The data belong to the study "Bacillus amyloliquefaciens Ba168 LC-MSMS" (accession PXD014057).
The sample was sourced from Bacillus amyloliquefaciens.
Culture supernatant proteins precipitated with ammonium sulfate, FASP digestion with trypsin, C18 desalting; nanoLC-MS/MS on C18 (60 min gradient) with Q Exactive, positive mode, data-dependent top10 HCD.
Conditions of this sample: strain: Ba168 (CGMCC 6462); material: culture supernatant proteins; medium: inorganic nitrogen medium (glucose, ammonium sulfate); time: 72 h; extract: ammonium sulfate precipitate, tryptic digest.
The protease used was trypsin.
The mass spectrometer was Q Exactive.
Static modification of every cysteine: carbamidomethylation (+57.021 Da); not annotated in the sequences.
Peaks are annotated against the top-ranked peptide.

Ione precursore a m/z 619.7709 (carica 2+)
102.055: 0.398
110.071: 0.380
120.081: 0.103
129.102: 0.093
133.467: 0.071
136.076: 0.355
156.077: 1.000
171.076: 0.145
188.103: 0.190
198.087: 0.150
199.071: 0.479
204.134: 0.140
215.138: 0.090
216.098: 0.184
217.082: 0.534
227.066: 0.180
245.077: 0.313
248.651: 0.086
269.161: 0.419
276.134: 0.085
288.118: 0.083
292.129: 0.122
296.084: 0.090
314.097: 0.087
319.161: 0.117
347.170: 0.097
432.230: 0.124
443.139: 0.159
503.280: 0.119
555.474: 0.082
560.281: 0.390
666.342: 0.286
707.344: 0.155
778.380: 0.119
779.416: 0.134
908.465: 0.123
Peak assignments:
156.077 → y1 +H
269.161 → y2 +L
432.230 → y3 +Y
560.281 → y5 +GA
707.344 → y6 +F
778.380 → y7 +A
245.077 → b2 +ED
227.066 → b2-H2O
314.097 → b3-H2O
443.139 → b4-H2O
102.055 → a1
217.082 → a2
276.134 → int(AFG)
288.118 → int(SEA)
292.129 → int(GAY)
347.170 → int(AFGA)
110.071 → immonium H
120.081 → immonium F
136.076 → immonium Y
Call: EDSEAFGAYLH
Chance of being right: 99%
Other contenders: -
Formula: C55H75N13O20 | Theoretical neutral mass: 1237.5251 Da | Mass error: +1.7 ppm | Intensity explained: 66% | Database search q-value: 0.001 | Organism: Bacillus amyloliquefaciens | Peptide ends: one end was not made by the enzyme